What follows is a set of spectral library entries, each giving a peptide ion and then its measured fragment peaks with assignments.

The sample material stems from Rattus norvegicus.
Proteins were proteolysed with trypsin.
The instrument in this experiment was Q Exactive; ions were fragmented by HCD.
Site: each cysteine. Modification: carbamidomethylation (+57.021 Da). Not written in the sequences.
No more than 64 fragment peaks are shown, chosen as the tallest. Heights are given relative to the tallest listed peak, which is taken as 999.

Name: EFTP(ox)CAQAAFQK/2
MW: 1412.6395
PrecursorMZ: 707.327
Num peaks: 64
147.113 342 y1
155.082 90
167.082 152
169.097 84
173.129 324
175.120 125
186.090 103
200.103 221
201.124 92
204.135 105
212.807 81
219.113 124
219.150 695
231.114 234
240.135 90
247.144 562
249.124 880 a2
258.145 155 y2-NH3
259.110 196 b2-H2O
262.140 289
275.172 108 y2
277.118 453 b2
285.136 100
300.804 79
314.150 121
318.182 126
360.156 282 b3-H2O
361.209 92
366.179 89
378.167 84 b3
411.203 125
422.242 188 y3
456.209 83
465.247 191
491.209 82 b4
493.276 136 y4
508.260 112
555.266 140
564.313 127 y5
639.293 84
655.324 538
689.345 76
692.372 114 y6
713.341 88
763.410 189 y7
765.393 83
802.373 203
832.432 420
854.433 104
929.483 999
949.434 176
963.428 98
980.419 272
981.417 600
1026.493 81
1030.524 96
1036.556 240
1041.502 80
1048.519 79
1095.462 132
1102.530 192
1109.518 117
1137.519 84
1166.511 214
Estimated confidence: 90%